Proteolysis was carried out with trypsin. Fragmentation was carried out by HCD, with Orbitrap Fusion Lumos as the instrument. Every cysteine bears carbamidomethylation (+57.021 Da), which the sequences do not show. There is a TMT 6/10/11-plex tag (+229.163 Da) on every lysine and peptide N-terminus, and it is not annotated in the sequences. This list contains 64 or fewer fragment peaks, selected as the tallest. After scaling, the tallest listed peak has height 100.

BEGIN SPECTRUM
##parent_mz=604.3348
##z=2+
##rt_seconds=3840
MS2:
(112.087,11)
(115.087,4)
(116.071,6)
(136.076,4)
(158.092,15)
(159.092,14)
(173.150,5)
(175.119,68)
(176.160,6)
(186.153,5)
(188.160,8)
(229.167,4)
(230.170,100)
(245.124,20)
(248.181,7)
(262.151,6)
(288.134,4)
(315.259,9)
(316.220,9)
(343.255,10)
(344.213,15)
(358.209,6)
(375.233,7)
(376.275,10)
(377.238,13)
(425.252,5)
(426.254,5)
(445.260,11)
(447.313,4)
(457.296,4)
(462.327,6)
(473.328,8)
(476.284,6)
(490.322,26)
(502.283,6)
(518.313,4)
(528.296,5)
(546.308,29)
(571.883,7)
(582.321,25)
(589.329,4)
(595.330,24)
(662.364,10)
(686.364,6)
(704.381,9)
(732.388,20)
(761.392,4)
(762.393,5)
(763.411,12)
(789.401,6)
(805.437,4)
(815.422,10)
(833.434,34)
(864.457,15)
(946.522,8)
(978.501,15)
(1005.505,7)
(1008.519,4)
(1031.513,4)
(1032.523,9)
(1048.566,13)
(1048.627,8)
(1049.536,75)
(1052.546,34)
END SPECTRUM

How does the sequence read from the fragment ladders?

The precursor at m/z 604.3348, charge 2+, has a neutral mass of 1206.655 Da.

Series: y; read from: C-terminus; start: water plus a proton (19.018):
y1 175.119: +156.101 = R
y2 262.151: +87.032 = S
y3 375.233: +113.082 = L/I
y4 476.284: +101.051 = T
y5 662.364: +186.080 = W
y6 763.411: +101.047 = T
y7 864.457: +101.046 = T
MH+ exceeds the last y ion by 343.21, corresponding to N with the terminal +229.16

b ions, from the N-terminus, starting at a proton (1.007):
b1 344.213: +343.206 = N with the terminal +229.16
b2 445.260: +101.047 = T
b3 546.308: +101.048 = T
b4 732.388: +186.080 = W
b5 833.434: +101.046 = T
b6 946.522: +113.088 = L/I
Last b ion to MH+ minus water: 243.13 = a gap that may be R + S (this step gives no order)

Peptide match NTTWTLSR; calc. mass 1206.656 Da. The mass differences alone cannot distinguish L from I.

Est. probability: 99%
Peaks accounted for: y1 = 175.119; y2 = 262.151; y3 = 375.233; y4 = 476.284; y5 = 662.364; y6 = 763.411; y7 = 864.457; b1 = 344.213; b2 = 445.260; b3 = 546.308; b4 = 732.388; b5 = 833.434; b6 = 946.522; y1-NH3 = 158.092; y2-NH3 = 245.124; y3-NH3 = 358.209; b3-H2O = 528.296; b5-H2O = 815.422; a1 = 316.220; a3 = 518.313; a5 = 805.437; precursor-H2O²⁺ = 595.330; int TW = 288.134; imm. R-NH3 = 112.087; imm. W = 159.092; whole tag = 230.170